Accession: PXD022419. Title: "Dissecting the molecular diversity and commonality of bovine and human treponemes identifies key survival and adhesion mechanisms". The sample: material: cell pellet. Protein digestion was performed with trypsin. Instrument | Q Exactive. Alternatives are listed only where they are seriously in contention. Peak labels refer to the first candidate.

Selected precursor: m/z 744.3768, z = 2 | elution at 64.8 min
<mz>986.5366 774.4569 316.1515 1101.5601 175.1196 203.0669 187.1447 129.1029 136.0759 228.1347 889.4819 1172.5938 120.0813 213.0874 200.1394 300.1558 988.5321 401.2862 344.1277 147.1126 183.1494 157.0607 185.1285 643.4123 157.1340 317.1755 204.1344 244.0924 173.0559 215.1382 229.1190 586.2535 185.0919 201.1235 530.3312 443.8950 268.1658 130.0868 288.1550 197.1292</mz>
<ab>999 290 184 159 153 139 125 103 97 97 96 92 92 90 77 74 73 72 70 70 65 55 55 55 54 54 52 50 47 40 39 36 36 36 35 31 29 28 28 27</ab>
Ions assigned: 157.1340 [internal-LA-CO], 175.1196 [y1+], 185.0919 [internal-DP-CO], 185.1285 [internal-LA], 201.1235 [internal-DL-CO], 203.0669 [b2+], 213.0874 [internal-DP], 229.1190 [internal-DL], 288.1550 [a3+], 300.1558 [internal-DLA], 316.1515 [b3+], 344.1277 [internal-PDM], 401.2862 [y3+], 530.3312 [y4+], 586.2535 [internal-PDMIE], 643.4123 [y5+], 774.4569 [y6+], 889.4819 [y7+], 986.5366 [y8+], 1101.5601 [y9+], 1172.5938 [y10+]
Leading candidate: SDLADPDMIELIR (very high, 99%)
Modifications: none | Elemental formula: C63H106N16O23S | Theoretical neutral mass: 1486.7337 Da | Precursor mass error: +3.6 ppm | Share of listed intensity explained: 70% | Cleavages seen: 10 of 12 | Protein: Selenocysteine-specific translation elongation factor (HMPREF9195_00080, A0AA87NSS5) | Residues: 116-128 | Observed mass: 1486.739 Da | Stretches of unproven order: S1-D2